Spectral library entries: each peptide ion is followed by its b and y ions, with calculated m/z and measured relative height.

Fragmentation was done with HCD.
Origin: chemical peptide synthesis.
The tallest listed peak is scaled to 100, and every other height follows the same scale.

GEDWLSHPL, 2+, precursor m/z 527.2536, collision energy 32
132.102 / 4 [y1] | 187.071 / 77 [b2] | 229.155 / 100 [y2] | 302.098 / 40 [b3] |
366.214 / 29 [y3] | 376.708 / 2 [y6^2] | 453.246 / 63 [y4] | 488.178 / 7 [b4] |
566.330 / 89 [y5] | 601.262 / 4 [b5] | 752.409 / 34 [y6] | 867.436 / 49 [y7]

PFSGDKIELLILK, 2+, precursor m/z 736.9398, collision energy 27
147.113 / 50 [y1] | 245.128 / 41 [b2] | 260.197 / 100 [y2] | 332.160 / 18 [b3] |
373.281 / 31 [y3] | 486.365 / 10 [y4] | 494.261 / 6 [b9^2] | 504.209 / 33 [b5] |
550.803 / 65 [b10^2] | 599.449 / 15 [y5] | 607.345 / 58 [b11^2] | 614.879 / 84 [y11^2] |
632.304 / 15 [b6] | 663.887 / 14 [b12^2] | 688.413 / 70 [y12^2] | 745.388 / 12 [b7] |
841.576 / 24 [y7] | 874.430 / 15 [b8] | 987.515 / 20 [b9] | 1084.698 / 8 [y9] |
1100.599 / 61 [b10] | 1141.719 / 16 [y10] | 1213.683 / 71 [b11] | 1228.751 / 67 [y11] |
1326.767 / 20 [b12] | 1375.820 / 12 [y12]

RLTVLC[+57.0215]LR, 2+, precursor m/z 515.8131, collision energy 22
175.119 / 88 [y1] | 470.309 / 83 [b4] | 583.393 / 53 [b5] | 743.423 / 50 [b6] |
761.434 / 24 [y6] | 856.507 / 100 [b7] | 874.518 / 98 [y7]

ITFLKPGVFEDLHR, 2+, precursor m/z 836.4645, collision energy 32
175.119 / 17 [y1] | 215.139 / 9 [b2] | 362.207 / 14 [b3] | 425.262 / 17 [y3] |
540.289 / 4 [y4] | 599.322 / 7 [y10^2] | 816.400 / 5 [y6] | 972.490 / 4 [y8] |
1069.542 / 100 [y9] | 1197.637 / 9 [y10] | 1310.722 / 4 [y11] | 1457.790 / 3 [y12]

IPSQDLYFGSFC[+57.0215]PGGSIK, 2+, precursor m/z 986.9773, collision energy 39
147.113 / 15 [y1] | 211.144 / 8 [b2] | 260.197 / 8 [y2] | 298.176 / 5 [b3] |
347.229 / 7 [y3] | 404.250 / 11 [y4] | 461.272 / 7 [y5] | 541.262 / 27 [b5] |
558.325 / 100 [y6] | 718.355 / 24 [y7] | 865.424 / 9 [y8] | 952.456 / 8 [y9] |
1009.477 / 20 [y10] | 1156.546 / 19 [y11] | 1319.609 / 8 [y12] | 1512.683 / 5 [b13]